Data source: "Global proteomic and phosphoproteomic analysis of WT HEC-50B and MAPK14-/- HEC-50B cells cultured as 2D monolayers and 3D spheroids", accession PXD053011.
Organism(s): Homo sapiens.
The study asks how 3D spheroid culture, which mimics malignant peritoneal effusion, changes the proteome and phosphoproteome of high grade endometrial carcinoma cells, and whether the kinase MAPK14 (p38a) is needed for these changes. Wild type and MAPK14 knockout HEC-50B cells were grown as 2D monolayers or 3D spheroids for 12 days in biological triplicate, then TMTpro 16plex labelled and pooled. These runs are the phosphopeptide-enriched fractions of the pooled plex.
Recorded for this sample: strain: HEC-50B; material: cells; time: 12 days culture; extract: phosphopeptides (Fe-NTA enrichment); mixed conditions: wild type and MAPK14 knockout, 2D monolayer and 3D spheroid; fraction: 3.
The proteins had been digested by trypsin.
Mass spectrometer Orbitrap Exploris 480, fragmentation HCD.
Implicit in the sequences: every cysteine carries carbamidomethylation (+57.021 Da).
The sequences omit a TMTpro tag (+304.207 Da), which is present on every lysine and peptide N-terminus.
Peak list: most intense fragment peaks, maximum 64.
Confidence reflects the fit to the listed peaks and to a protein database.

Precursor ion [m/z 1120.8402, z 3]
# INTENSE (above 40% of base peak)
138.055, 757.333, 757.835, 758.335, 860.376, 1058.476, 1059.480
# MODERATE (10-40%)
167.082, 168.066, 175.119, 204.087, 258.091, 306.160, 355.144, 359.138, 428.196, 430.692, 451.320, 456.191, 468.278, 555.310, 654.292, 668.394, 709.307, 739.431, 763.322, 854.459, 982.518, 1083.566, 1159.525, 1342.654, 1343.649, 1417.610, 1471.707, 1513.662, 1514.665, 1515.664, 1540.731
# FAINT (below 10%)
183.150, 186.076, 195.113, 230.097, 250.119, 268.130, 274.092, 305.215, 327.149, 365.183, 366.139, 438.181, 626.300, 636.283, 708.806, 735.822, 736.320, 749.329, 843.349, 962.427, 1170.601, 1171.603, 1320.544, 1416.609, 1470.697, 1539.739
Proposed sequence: YSLADQTSGDQS[+79.9663]PLPPCTPTPPCAEMR, 99%
Chemical formula: C132[13C]7H220N35[15N]2O51PS3
Precursor mass error: +4.6 ppm
Intensity explained: 80%
Bonds covered: 18 of 26
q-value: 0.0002
From protein: Tyrosine-protein phosphatase non-receptor type 11 (PTPN11, Q06124)
Measured neutral mass: 3359.499 Da
Annotated peaks:
175.119 y(1)
195.113 internal-PP
230.097 internal-PC-CO
258.091 internal-PC
305.215 cleaved tag
306.160 y(2)
355.144 internal-PPC
359.138 internal-PCT
430.692 y(7)++
456.191 internal-PPCT
468.278 b(1)
555.310 b(2)
654.292 internal-PPCTPT
668.394 b(3)
708.806 y(12)++
709.307 y(12)++ 13C
739.431 b(4)
757.333 y(13)++
757.835 y(13)++ 13C
758.335 y(13)++ 13C2
763.322 y(6)
843.349 y(7)-NH3
854.459 b(5)
860.376 y(7)
982.518 b(6)
1058.476 y(9)
1059.480 y(9) 13C
1083.566 b(7)
1159.525 y(10)
1170.601 b(8)
1171.603 b(8) 13C
1342.654 b(10)
1343.649 b(10) 13C
1416.609 y(12)
1470.697 b(11)
1471.707 b(11) 13C
1513.662 y(13)
1514.665 y(13) 13C
1515.664 y(13) 13C2
1539.739 b(12)-H3PO4
1540.731 b(12)-H3PO4 13C